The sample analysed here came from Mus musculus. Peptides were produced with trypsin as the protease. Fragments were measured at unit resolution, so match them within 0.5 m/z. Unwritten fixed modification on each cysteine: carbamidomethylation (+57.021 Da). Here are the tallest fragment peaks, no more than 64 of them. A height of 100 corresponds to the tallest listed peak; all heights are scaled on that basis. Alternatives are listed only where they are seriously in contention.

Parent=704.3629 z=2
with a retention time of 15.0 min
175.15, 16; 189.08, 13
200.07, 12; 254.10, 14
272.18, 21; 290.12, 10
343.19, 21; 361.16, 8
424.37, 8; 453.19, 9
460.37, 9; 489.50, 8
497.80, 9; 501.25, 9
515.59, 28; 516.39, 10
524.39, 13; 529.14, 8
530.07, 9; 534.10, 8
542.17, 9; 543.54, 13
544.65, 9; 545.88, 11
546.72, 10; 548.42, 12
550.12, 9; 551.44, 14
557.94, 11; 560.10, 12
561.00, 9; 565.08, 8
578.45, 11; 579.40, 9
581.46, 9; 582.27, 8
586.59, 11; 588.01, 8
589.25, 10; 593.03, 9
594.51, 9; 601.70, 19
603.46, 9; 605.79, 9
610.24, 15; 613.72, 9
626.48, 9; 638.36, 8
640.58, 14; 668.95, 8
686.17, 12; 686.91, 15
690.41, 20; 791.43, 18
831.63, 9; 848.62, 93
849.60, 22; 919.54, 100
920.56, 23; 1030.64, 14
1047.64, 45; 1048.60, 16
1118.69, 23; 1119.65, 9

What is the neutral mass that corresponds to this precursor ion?
With 1.00728 as the proton mass, (m/z − 1.00728) × 2 = 1406.711 Da.

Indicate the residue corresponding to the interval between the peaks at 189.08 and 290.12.
Taking the difference yields 101.04, in agreement with threonine (T), residue mass 101.05.

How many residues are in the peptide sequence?
Length: 14 residues.

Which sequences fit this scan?
TSTAQAGTSTAQKR (near certain, 99%)

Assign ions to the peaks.
175.15	y1
189.08	b2
272.18	b3-H2O
290.12	b3
343.19	b4-H2O
361.16	b4
460.37	y9²⁺
524.39	y10²⁺
603.46	y5
690.41	y6
791.43	y7
848.62	y8
849.60	y8 M+1
919.54	y9
920.56	y9 M+1
1047.64	y10
1048.60	y10 M+1
1118.69	y11
1119.65	y11 M+1